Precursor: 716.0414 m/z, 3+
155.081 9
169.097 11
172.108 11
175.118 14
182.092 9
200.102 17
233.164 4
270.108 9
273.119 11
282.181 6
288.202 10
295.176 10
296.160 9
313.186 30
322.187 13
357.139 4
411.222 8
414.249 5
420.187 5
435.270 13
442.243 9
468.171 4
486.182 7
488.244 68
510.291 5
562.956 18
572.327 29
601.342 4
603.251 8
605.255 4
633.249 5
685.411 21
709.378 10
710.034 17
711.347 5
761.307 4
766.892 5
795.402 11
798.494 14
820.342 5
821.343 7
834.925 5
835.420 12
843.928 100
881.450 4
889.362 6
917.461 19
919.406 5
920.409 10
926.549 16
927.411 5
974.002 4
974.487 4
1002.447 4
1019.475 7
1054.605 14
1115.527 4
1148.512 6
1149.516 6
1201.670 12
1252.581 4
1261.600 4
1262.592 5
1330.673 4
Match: QALFPGDSEFQQLLHIFR
Conf.: very strong
Formula: C100H148N26O27
Monoisotopic mass: 2145.1007 Da
Explained intensity: 65%
Backbone bonds with an ion: 15 of 17
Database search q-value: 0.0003
Neutral mass: 2145.102 Da
Order taken from the database: Q1-A2, S8-E9
Fragment ions:
175.118	y1
322.187	y2
435.270	y3
572.327	y4
685.411	y5
798.494	y6
926.549	y7
1054.605	y8
1201.670	y9
601.342	y9++
709.378	y11++
766.892	y12++
795.402	y13++
843.928	y14++
917.461	y15++
974.002	y16++
200.102	b2
313.186	b3
834.925	y14-H2O++
835.420	y14-NH3++
182.092	b2-H2O
295.176	b3-H2O
296.160	b3-NH3
442.243	b4-H2O
711.347	b7-H2O
927.411	b9-H2O
172.108	a2
710.034	prec-H2O+++
155.081	internal PG
270.108	internal PGD
357.139	internal PGDS
486.182	internal PGDSE
633.249	internal PGDSEF

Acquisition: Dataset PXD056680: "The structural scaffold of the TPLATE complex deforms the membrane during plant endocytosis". Material from Arabidopsis thaliana was analysed. The protein sample was treated with trypsin for digestion.